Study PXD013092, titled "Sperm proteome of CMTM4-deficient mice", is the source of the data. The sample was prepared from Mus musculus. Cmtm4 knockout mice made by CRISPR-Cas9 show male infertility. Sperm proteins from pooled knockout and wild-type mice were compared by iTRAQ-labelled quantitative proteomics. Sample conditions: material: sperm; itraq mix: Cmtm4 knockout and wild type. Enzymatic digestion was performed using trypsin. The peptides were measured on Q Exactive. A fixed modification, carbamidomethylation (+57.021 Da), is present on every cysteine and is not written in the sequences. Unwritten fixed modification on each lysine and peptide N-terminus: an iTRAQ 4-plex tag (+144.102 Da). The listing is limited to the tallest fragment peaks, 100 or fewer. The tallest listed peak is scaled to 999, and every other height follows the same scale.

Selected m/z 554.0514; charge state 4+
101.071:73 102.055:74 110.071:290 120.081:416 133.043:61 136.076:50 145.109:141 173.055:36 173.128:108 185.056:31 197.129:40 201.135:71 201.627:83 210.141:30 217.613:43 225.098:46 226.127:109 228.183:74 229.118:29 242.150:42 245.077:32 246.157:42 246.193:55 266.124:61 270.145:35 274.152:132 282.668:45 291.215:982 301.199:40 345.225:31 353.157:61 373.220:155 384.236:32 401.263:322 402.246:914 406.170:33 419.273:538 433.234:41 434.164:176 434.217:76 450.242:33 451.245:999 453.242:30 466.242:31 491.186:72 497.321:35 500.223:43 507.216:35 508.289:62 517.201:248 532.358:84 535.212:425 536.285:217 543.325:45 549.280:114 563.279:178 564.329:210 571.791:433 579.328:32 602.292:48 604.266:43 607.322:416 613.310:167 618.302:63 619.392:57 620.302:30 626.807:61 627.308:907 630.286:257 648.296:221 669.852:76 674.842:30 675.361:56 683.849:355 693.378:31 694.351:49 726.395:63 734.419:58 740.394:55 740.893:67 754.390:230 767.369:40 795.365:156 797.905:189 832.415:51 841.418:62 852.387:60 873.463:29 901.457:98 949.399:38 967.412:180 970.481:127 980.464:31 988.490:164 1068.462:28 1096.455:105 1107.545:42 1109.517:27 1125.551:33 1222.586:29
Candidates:
1. EVYAFFSHQLLDSLQK | confident
Molecular formula: C98[13C]6H157N23[15N]2O28; Precursor error: -0.3 ppm; Backbone bonds with an ion: 15 of 15; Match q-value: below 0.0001; Source protein: Dynein axonemal heavy chain 8 (Dnah8, Q91XQ0); Position in protein: 1080-1095
Fragment ions:
* 101.07 = imm(Q)
* 102.06 = imm(E)
* 110.07 = imm(H)
* 120.08 = imm(F)
* 136.08 = imm(Y)
* 145.11 = tag ion
* 201.63 = y2-NH3++
* 210.14 = y2++
* 225.10 = int(SH)
* 229.12 = int(LD)
* 242.15 = int(QL)
* 246.16 = a1
* 266.12 = int(HQ)
* 274.15 = b1
* 291.22 = y1
* 345.23 = a2
* 353.16 = int(SHQ)
* 373.22 = b2
* 401.26 = y2-H2O
* 402.25 = y2-NH3
* 419.27 = y2
* 466.24 = int(SHQL)
* 500.22 = int(FSHQ)
* 508.29 = a3
* 532.36 = y3
* 536.29 = b3
* 563.28 = b8++
* 579.33 = a4
* 607.32 = b4
* 618.30 = b9-H2O++
* 619.39 = y4
* 627.31 = b9++
* 674.84 = b10-H2O++
* 683.85 = b10++
* 726.40 = a5
* 734.42 = y5
* 740.39 = b11++
* 740.89 = b11++ 13C
* 754.39 = b5
* 797.91 = b12++
* 832.42 = b13-H2O++
* 841.42 = b13++
* 873.46 = a6
* 901.46 = b6
* 970.48 = b7-H2O
* 988.49 = b7
* 1107.55 = b8-H2O
* 1125.55 = b8